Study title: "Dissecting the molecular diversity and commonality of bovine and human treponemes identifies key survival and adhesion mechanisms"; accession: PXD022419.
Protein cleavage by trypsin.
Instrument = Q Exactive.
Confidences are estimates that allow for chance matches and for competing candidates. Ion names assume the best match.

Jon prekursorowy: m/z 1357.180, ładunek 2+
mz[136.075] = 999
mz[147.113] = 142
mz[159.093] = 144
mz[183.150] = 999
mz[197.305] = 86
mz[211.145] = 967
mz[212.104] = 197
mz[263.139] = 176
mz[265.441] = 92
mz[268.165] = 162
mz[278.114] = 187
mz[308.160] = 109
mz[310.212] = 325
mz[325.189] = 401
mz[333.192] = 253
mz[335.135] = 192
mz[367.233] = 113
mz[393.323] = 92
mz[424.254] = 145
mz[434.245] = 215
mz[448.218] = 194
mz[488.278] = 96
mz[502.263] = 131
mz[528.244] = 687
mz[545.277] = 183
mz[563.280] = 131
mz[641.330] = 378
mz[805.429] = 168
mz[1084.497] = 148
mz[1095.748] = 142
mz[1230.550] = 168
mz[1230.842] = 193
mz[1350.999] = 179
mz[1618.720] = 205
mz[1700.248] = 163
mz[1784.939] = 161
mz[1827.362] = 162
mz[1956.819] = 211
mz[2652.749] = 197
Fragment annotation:
* 136.075 = imm Y
* 147.113 = y1
* 159.093 = imm W
* 268.165 = internal GPI
* 310.212 = internal PLV
* 325.189 = internal NPL
* 333.192 = y2
* 335.135 = internal GYN
* 367.233 = internal PLVG
* 424.254 = internal NPLV
* 434.245 = y3
* 448.218 = b4
* 528.244 = b5-17
* 545.277 = b5
* 563.280 = y4
* 641.330 = b6-17
* 1230.550 = y9
* 1618.720 = y13
Top candidate: LGYNPLVGPIASSDVFYDELETWK (90%)
Chemical formula: C127H185N27O39; Intensity explained: 51%; Cleavages seen: 8 of 23; From protein: Uridine phosphorylase (HMPREF9195_00019, A0AA87NT45); Measured neutral mass: 2712.345 Da; Residues whose order the peaks leave open: L1-N4, L6-A11, S12-V15, F16-L20